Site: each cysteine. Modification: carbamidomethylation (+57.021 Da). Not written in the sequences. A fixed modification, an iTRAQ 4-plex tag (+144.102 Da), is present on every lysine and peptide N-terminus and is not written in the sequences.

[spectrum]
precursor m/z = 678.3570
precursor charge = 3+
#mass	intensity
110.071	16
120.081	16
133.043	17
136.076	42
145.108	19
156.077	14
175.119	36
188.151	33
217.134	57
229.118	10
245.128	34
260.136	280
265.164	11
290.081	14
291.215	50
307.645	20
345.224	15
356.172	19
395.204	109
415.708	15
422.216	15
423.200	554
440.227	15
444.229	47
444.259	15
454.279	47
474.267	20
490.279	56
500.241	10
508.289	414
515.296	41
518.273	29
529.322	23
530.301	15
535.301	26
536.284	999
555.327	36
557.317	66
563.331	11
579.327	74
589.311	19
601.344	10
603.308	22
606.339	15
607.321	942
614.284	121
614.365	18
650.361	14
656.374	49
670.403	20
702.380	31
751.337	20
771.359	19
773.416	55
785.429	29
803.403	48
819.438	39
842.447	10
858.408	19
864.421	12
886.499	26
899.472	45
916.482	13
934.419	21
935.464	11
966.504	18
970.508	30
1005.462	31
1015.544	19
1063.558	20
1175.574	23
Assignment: GQNILDGGAPFYTTYK
ID confidence: high, 90%
Calculated monoisotopic mass: 2032.0509 Da
Mass error: -0.9 ppm
Backbone bonds with an ion: 13 of 15
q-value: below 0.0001
Protein match: Alpha-methylacyl-CoA racemase (Amacr, O09174)
Position in protein: 208-223
Residues the ladder does not order: G1-N3
Interpreted peaks:
ion	m/z
y1	291.215
y2	454.279
y3	555.327
y4	656.374
y5	819.438
y6	966.504
y7	1063.558
b3	444.229
b4	557.317
b5	670.403
b6	785.429
b7	842.447
b8	899.472
b9	970.508
a4	529.322
F immonium	120.081
Y immonium	136.076
whole tag	145.108

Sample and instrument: Origin (species): Mus musculus. Experimental condition: material: sperm; itraq mix: Cmtm4 knockout and wild type. For digestion, trypsin was used. The instrument in this experiment was Q Exactive.